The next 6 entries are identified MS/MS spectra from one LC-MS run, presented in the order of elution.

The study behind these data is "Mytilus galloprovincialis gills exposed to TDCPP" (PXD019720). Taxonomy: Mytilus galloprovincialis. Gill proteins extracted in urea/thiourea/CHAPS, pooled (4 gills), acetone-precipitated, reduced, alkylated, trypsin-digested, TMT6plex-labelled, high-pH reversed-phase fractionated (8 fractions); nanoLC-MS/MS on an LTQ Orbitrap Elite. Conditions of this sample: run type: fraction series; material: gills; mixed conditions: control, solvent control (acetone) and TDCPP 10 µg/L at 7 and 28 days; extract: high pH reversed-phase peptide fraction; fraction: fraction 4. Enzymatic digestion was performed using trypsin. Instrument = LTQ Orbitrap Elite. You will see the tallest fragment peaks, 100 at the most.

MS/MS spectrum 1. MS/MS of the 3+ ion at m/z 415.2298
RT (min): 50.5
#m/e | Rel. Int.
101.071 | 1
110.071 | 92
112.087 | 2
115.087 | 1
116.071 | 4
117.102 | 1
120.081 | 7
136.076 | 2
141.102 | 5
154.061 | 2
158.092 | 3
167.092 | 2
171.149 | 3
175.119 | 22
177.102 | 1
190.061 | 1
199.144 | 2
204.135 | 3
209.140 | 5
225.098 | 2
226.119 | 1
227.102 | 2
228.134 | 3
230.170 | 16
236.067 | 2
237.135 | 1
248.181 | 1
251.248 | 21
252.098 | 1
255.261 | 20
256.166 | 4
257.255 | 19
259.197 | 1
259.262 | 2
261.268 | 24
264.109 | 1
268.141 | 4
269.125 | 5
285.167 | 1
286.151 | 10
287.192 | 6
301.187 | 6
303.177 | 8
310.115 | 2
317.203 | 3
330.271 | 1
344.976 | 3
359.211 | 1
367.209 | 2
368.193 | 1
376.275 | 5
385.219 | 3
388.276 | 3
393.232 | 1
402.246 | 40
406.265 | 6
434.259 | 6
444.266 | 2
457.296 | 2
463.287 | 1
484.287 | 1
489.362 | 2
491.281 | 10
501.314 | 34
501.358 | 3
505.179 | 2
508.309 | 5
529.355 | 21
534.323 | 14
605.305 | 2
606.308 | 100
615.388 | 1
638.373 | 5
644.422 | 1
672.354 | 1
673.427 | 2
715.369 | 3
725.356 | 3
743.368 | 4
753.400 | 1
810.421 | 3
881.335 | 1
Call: [TMT6plex]-GFGDHVVQR 99%
Mods: a TMT 6/10/11-plex tag on the N-terminus
Calculated monoisotopic mass: 1242.6672 Da
Precursor error: +0.3 ppm
Assigned peaks:
mz,ion
101.071,immonium Q
110.071,immonium H
112.087,immonium R-NH3
120.081,immonium F
158.092,y(1)-NH3
171.149,VV-CO internal
175.119,y(1)
199.144,VV internal
209.140,HV-CO internal
228.134,VQ internal
230.170,whole tag
237.135,HV internal
259.197,a(1)
285.167,y(2)-H2O
286.151,y(2)-NH3
287.192,b(1)
303.177,y(2)
310.115,GDH internal
385.219,y(3)-NH3
402.246,y(3)
406.265,a(2)
434.259,b(2)
463.287,a(3)
484.287,y(4)-NH3
491.281,b(3)
501.314,y(4)
606.308,b(4)
638.373,y(5)
715.369,a(5)
725.356,b(5)-H2O
743.368,b(5)
753.400,y(6)
810.421,y(7)

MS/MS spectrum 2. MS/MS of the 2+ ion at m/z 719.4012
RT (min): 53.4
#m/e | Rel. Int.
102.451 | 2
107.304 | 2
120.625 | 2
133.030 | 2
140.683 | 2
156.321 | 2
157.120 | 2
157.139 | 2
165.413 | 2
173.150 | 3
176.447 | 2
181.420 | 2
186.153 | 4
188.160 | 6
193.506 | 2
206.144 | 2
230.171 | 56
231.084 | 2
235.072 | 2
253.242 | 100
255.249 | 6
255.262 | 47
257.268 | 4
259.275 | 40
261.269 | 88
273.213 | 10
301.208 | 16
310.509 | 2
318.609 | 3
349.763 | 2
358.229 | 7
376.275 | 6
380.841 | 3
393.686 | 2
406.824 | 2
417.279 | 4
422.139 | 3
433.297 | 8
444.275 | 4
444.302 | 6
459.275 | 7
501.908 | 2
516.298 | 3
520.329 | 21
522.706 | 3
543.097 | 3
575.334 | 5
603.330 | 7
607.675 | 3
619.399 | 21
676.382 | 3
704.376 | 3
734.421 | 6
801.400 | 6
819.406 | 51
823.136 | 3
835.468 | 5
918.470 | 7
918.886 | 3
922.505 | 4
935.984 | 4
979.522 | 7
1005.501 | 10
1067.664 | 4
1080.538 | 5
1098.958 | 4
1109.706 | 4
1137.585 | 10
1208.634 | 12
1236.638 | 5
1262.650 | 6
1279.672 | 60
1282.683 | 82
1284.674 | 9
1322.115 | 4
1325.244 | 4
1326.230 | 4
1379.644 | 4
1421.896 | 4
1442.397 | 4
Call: [TMT6plex]-AGTGSTDVSGK[TMT6plex] 99%
Mods: a TMT 6/10/11-plex tag on the N-terminus and a TMT 6/10/11-plex tag on K11
Calculated monoisotopic mass: 1436.7877 Da
Precursor error: +0.1 ppm
Assigned peaks:
mz,ion
230.171,whole tag
273.213,a(1)
301.208,b(1)
358.229,b(2)
376.275,y(1)
433.297,y(2)
459.275,b(3)
516.298,b(4)
520.329,y(3)
575.334,a(5)
603.330,b(5)
619.399,y(4)
676.382,a(6)
704.376,b(6)
734.421,y(5)
801.400,b(7)-H2O
819.406,b(7)
835.468,y(6)
918.470,b(8)
922.505,y(7)
979.522,y(8)
1005.501,b(9)
1137.585,y(10)

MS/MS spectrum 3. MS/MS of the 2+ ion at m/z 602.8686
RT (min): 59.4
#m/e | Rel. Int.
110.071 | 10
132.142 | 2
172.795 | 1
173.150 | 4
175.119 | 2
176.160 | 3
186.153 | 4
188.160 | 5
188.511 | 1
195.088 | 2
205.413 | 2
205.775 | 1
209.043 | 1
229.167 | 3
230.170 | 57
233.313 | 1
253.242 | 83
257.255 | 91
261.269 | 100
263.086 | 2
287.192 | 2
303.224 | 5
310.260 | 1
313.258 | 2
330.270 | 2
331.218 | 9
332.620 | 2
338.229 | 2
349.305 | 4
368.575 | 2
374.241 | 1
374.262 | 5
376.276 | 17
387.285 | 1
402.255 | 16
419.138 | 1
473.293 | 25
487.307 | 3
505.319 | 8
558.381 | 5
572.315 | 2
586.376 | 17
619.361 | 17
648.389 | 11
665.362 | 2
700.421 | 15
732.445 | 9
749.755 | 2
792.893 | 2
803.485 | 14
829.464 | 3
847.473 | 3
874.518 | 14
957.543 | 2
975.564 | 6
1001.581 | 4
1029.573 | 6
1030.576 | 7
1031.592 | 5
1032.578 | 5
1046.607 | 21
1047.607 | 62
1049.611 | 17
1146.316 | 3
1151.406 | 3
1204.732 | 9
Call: [TMT6plex]-TAAINEK[TMT6plex] 99%
Mods: a TMT 6/10/11-plex tag on the N-terminus and a TMT 6/10/11-plex tag on K7
Calculated monoisotopic mass: 1203.7229 Da
Precursor error: -0.2 ppm
Assigned peaks:
mz,ion
230.170,whole tag
303.224,a(1)
331.218,b(1)
374.262,a(2)
376.276,y(1)
402.255,b(2)
473.293,b(3)
487.307,y(2)-H2O
505.319,y(2)
558.381,a(4)
586.376,b(4)
619.361,y(3)
700.421,b(5)
732.445,y(4)
803.485,y(5)
829.464,b(6)
874.518,y(6)
1204.732,p

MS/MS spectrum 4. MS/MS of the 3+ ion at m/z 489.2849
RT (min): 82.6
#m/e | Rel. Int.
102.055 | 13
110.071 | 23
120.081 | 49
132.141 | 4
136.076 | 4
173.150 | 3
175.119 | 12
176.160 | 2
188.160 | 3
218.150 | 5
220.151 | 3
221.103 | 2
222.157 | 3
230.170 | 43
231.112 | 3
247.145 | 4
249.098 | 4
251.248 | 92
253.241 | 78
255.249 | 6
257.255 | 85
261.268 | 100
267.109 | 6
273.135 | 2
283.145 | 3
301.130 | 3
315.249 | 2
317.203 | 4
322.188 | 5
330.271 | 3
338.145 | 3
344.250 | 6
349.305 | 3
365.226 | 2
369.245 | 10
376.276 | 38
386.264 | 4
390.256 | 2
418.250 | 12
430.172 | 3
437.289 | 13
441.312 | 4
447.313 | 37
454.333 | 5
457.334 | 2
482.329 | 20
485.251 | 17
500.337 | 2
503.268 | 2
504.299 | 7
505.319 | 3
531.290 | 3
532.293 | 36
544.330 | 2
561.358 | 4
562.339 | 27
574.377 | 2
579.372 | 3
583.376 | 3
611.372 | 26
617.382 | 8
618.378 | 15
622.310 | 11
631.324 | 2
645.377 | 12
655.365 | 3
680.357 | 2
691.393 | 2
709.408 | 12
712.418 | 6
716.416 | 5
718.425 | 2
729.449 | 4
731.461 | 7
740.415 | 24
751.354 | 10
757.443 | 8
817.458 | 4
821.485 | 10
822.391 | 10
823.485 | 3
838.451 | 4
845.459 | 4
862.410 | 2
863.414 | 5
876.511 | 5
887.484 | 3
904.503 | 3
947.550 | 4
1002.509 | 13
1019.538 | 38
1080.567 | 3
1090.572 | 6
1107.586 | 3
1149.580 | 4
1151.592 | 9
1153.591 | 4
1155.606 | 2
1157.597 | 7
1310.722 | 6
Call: [TMT6plex]-RLEEFDAK[TMT6plex] 99%
Mods: a TMT 6/10/11-plex tag on the N-terminus and a TMT 6/10/11-plex tag on K8
Calculated monoisotopic mass: 1464.8342 Da
Precursor error: -0.9 ppm
Assigned peaks:
mz,ion
102.055,immonium E
120.081,immonium F
230.170,whole tag
376.276,y(1)
447.313,y(2)
482.329,b(2)-NH3
544.330,y(3)-H2O
562.339,y(3)
611.372,b(3)-NH3
691.393,y(4)-H2O
709.408,y(4)
729.449,a(4)
740.415,b(4)-NH3
757.443,b(4)
838.451,y(5)
876.511,a(5)
887.484,b(5)-NH3
904.503,b(5)
1002.509,b(6)-NH3
1019.538,b(6)
1080.567,y(7)
1090.572,b(7)

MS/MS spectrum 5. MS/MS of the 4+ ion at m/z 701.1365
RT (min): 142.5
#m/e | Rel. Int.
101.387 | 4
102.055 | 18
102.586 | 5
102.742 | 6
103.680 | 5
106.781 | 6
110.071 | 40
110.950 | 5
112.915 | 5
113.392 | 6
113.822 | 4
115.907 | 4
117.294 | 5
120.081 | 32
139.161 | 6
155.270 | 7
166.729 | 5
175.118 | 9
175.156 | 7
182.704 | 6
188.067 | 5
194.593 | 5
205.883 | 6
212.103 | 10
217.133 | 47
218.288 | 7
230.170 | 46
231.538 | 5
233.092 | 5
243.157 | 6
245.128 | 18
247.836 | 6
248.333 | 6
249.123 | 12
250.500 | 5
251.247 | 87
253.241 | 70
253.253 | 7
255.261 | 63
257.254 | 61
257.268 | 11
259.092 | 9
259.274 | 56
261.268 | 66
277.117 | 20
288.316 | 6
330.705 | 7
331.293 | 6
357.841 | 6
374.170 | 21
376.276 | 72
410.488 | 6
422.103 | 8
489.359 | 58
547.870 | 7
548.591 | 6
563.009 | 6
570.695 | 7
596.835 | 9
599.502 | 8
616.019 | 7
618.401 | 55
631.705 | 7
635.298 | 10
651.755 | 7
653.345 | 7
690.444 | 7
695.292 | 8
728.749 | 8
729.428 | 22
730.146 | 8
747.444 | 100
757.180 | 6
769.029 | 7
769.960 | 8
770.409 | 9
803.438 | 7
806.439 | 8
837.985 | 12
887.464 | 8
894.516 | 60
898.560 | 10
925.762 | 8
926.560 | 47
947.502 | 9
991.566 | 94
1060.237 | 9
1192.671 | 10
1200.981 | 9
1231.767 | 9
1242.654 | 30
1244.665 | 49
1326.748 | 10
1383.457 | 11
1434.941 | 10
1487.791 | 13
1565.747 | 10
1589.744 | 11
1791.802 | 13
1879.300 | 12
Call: [TMT6plex]-RQIVAEHEFEAGTLPFEELK[TMT6plex] 90%
Mods: a TMT 6/10/11-plex tag on the N-terminus and a TMT 6/10/11-plex tag on K20
Calculated monoisotopic mass: 2800.5165 Da
Precursor error: +0.1 ppm
Assigned peaks:
mz,ion
102.055,immonium E
110.071,immonium H
120.081,immonium F
230.170,whole tag
374.170,PFE internal
376.276,y(1)
489.359,y(2)
596.835,b(8)++
618.401,y(3)
729.428,y(4)-H2O
747.444,y(4)
770.409,b(11)++
894.516,y(5)
898.560,a(6)
926.560,b(6)
991.566,y(6)
1192.671,b(8)

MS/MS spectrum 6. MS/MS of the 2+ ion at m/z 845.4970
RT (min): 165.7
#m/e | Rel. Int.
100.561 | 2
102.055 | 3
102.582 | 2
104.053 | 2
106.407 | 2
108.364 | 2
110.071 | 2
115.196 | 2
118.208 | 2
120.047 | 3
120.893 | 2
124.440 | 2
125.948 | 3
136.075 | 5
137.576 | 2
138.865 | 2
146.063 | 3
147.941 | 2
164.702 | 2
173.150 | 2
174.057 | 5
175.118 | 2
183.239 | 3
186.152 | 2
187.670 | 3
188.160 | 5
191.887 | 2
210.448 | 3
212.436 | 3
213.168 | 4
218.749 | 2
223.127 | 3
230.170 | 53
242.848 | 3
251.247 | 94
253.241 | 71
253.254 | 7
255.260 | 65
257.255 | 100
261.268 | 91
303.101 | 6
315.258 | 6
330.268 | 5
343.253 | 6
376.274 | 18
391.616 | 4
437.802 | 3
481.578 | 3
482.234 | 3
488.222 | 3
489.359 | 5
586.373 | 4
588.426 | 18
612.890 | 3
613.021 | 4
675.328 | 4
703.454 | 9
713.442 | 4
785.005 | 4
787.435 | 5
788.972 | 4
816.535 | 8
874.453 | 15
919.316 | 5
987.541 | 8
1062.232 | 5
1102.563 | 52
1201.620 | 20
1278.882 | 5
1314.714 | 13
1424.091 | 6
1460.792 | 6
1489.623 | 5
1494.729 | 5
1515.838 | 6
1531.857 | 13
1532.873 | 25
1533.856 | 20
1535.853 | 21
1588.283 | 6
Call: [Acetyl]-MEVDK[TMT6plex]LDVLK[TMT6plex] 99%
Mods: acetylation on the N-terminus, a TMT 6/10/11-plex tag on K5 and a TMT 6/10/11-plex tag on K10
Calculated monoisotopic mass: 1688.9788 Da
Precursor error: +0.4 ppm
Assigned peaks:
mz,ion
102.055,immonium E
104.053,immonium M
146.063,a(1)
174.057,b(1)
230.170,whole tag
303.101,b(2)
376.274,y(1)
489.359,y(2)
588.426,y(3)
703.454,y(4)
816.535,y(5)
874.453,b(5)
987.541,b(6)
1102.563,b(7)
1201.620,b(8)
1314.714,b(9)